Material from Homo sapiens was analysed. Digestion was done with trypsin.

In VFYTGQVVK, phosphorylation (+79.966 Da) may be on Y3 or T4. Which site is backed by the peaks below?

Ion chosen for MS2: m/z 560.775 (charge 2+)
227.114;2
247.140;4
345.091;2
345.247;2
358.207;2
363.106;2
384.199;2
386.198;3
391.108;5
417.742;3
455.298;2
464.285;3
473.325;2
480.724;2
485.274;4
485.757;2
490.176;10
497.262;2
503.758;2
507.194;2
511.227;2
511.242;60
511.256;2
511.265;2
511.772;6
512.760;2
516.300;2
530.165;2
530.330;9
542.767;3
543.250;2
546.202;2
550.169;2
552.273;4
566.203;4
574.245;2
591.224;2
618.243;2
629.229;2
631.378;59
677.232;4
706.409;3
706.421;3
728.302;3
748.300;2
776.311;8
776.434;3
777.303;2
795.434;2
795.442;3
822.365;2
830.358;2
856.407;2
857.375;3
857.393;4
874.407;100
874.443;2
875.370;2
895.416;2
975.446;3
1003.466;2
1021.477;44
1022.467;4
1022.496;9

Placement on Y3 fits b3 at 490.176 and y6 at 631.378; placement on T4 does not. It is on Y3, making the peptide VFY[Phospho]TGQVVK.

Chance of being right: 99%
Interpreted peaks:
345.247,y3 +VVK
530.330,y5 +GQ
631.378,y6 +T
874.407,y7 +Y[Phospho]
1021.477,y8 +F
511.242,y8++
490.176,b3 +VFY[Phospho]
591.224,b4 +T
875.370,b7 +GQV
455.298,y4-H2O
1003.466,y8-H2O
391.108,int. FY[Phospho]
530.165,int. Y[Phospho]TGQ